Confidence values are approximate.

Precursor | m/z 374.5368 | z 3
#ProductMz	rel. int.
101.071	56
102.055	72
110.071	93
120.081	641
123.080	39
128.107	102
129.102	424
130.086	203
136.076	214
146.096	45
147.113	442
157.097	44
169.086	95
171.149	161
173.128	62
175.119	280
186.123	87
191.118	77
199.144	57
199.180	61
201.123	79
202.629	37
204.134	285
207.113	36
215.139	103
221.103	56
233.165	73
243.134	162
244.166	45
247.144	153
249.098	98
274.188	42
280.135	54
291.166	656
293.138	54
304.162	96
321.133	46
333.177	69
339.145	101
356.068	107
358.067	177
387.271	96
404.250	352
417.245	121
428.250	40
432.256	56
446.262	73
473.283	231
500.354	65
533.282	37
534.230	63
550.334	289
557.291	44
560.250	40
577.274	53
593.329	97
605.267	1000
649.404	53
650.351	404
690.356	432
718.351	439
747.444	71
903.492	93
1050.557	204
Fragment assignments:
147.113,y1
204.134,y2
291.166,y3
404.250,y4
202.629,y4²⁺
903.492,y8
1050.557,y9
605.267,b5
718.351,b6
129.102,y1-H2O
130.086,y1-NH3
186.123,y2-H2O
191.118,a2
577.274,a5
690.356,a6
173.128,int(IS-CO)
201.123,int(IS)
534.230,int(FRDD)
120.081,immonium F
What it could be:
* AFRDDIISGK - 99%
Modified residues: none
Elemental formula: C49H80N14O16
Calculated mass: 1120.5877 Da
Error: +0.8 ppm
Intensity explained: 56%
Backbone bonds with an ion: 7 of 9
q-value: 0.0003
Precursor neutral mass: 1120.589 Da
Order taken from the database: R3-D5

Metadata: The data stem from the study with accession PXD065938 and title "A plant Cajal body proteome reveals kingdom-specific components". Sample organism: Nicotiana benthamiana. The proteins underwent trypsin digestion. Fragment m/z values are singly charged equivalents where a charge could be assigned, and as recorded otherwise.